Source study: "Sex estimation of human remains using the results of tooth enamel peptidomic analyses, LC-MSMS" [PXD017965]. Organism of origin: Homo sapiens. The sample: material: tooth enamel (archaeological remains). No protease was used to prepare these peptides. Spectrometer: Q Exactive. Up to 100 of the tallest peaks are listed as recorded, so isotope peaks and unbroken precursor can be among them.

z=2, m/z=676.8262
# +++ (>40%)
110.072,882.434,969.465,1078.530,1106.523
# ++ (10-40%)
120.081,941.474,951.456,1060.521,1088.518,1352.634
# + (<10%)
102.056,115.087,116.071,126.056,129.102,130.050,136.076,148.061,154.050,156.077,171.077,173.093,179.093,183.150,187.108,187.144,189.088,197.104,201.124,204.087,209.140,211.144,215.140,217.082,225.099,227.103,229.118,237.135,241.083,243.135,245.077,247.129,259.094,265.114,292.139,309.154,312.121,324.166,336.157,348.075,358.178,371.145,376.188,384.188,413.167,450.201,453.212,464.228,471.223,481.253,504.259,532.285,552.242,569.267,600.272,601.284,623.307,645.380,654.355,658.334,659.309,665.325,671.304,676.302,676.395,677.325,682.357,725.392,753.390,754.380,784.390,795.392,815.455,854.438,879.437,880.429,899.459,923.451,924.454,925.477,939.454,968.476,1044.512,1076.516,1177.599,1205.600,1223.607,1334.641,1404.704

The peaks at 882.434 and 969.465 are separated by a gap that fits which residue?
The interval measures 87.031 and matches serine (S), residue mass 87.032.

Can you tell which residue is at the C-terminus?
Glutamate (E)

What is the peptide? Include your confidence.
[Gln->pyro-Glu]-QEATRLAESHVE
P(correct): 0.99
Also possible: none in contention

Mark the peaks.
969.465 = b9; 110.072 = Imm-H; 1078.530 = a10; 1106.523 = b10; 882.434 = b8; 951.456 = b9-H2O; 1088.518 = b10-H2O; 941.474 = a9; 247.129 = y2; 854.438 = a8; 197.104 = int. SH-CO; 753.390 = b7; 1177.599 = a11; 225.099 = int. SH; 148.061 = y1; 1205.600 = b11; 102.056 = Imm-E; 569.267 = b5; 682.357 = b6; 471.223 = y4; 173.093 = int. AT; 384.188 = y3; 189.088 = int. ES-CO; 237.135 = int. HV; 324.166 = int. SHV; 209.140 = int. HV-CO; 923.451 = y8-NH3; 1223.607 = y11-H2O; 725.392 = a7; 217.082 = int. ES; 130.050 = y1-H2O; 600.272 = y5; 241.083 = b2; 665.325 = b6-NH3; 453.212 = y4-H2O; 229.118 = y2-H2O; 654.355 = a6; 336.157 = y6^2+; 552.242 = b5-NH3; 671.304 = y6; 784.390 = y7; 924.454 = y8-NH3 M+1; 413.167 = b4; 312.121 = b3